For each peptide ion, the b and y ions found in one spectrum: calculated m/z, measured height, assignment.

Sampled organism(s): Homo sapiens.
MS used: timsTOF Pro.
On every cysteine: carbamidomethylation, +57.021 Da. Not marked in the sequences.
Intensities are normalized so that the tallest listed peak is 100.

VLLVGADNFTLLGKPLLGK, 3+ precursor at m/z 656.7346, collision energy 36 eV
(204.134 37%) <y2>
(213.160 24%) <b2>
(317.218 16%) <y3>
(326.244 39%) <b3>
(425.312 24%) <b4>
(430.302 18%) <y4>
(520.347 20%) <y10²⁺>
(527.355 61%) <y5>
(553.371 9%) <b6>
(650.903 24%) <y12²⁺>
(655.450 23%) <y6>
(668.398 12%) <b7>
(708.417 14%) <y13²⁺>
(712.472 100%) <y7>
(743.935 26%) <y14²⁺>
(772.446 32%) <y15²⁺>
(782.441 33%) <b8>
(821.980 20%) <y16²⁺>
(825.556 58%) <y8>
(826.493 24%) <b16²⁺>
(878.522 15%) <y17²⁺>
(938.640 28%) <y9>
(1039.687 44%) <y10>
(1186.756 5%) <y11>
(1300.799 16%) <y12>

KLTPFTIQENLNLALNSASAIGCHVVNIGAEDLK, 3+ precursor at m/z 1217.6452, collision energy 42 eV
(260.197 18%) <y2>
(343.234 100%) <b3>
(587.355 98%) <b5>
(632.325 88%) <y6>
(801.487 46%) <b7>
(859.452 38%) <y8>
(929.545 52%) <b8>
(1120.618 71%) <b21²⁺>
(1172.631 52%) <b10>
(1453.763 39%) <b27²⁺>

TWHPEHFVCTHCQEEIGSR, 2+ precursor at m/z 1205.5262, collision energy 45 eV
(262.151 63%) <y2>
(425.193 17%) <b3>
(432.257 67%) <y4>
(561.299 29%) <y5>
(651.289 100%) <b5>
(788.347 33%) <b6>

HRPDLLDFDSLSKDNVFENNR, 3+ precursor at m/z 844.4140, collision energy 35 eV
(294.167 32%) <b2>
(424.225 96%) <b7²⁺>
(506.247 51%) <b4>
(555.272 76%) <b9²⁺>
(568.278 63%) <y9²⁺>
(598.788 68%) <b10²⁺>
(611.794 54%) <y10²⁺>
(655.330 54%) <b11²⁺>
(668.336 35%) <y11²⁺>
(679.316 59%) <y5>
(698.846 50%) <b12²⁺>
(711.852 100%) <y12²⁺>
(778.384 15%) <y6>
(820.407 74%) <b14²⁺>
(847.442 37%) <b7>
(892.427 18%) <y7>
(900.413 35%) <y15²⁺>
(926.963 32%) <b16²⁺>
(1007.454 96%) <y8>
(1065.019 69%) <b18²⁺>
(1309.654 54%) <b11>

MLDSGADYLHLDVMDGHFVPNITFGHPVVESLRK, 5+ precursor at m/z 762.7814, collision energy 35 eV
(245.132 44%) <b2>
(303.214 33%) <y2>
(360.159 100%) <b3>
(447.191 36%) <b4>
(464.285 38%) <y8²⁺>
(503.330 52%) <y4>
(532.814 81%) <y9²⁺>
(561.325 42%) <y10²⁺>
(632.373 80%) <y5>
(634.859 11%) <y11²⁺>
(685.383 49%) <y12²⁺>
(690.276 45%) <b7>
(731.441 11%) <y6>
(741.925 11%) <y13²⁺>
(798.946 10%) <y14²⁺>
(830.509 25%) <y7>
(847.473 52%) <y15²⁺>
(853.340 73%) <b8>
(897.007 23%) <y16²⁺>
(927.562 34%) <y8>
(970.541 77%) <y17²⁺>
(1009.443 21%) <b18²⁺>
(1058.977 23%) <b19²⁺>
(1064.621 10%) <y9>
(1103.483 54%) <b10>
(1121.643 55%) <y10>
(1125.095 36%) <y20²⁺>
(1190.615 10%) <y21²⁺>
(1268.711 10%) <y11>
(1297.663 11%) <y23²⁺>

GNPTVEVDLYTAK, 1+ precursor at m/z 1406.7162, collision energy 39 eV
(595.345 84%) <y5>
(598.283 34%) <b6>
(697.352 100%) <b7>
(710.372 69%) <y6>
(812.378 59%) <b8>
(925.463 38%) <b9>
(938.483 78%) <y8>
(1235.652 34%) <y11>

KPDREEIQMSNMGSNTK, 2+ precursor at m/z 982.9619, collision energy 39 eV
(341.182 41%) <b3>
(449.235 100%) <y4>
(626.326 35%) <b5>
(751.340 82%) <y7>
(755.368 34%) <b6>
(868.452 21%) <b7>
(1097.471 53%) <y10>
(1127.551 19%) <b9>
(1339.598 16%) <y12>

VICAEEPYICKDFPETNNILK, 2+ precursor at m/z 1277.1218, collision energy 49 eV
(373.190 87%) <b3>
(573.270 51%) <b5>
(601.367 60%) <y5>
(702.313 26%) <b6>
(799.365 53%) <b7>
(962.429 68%) <b8>
(1075.513 51%) <b9>
(1190.605 100%) <y10>
(1478.665 21%) <b12>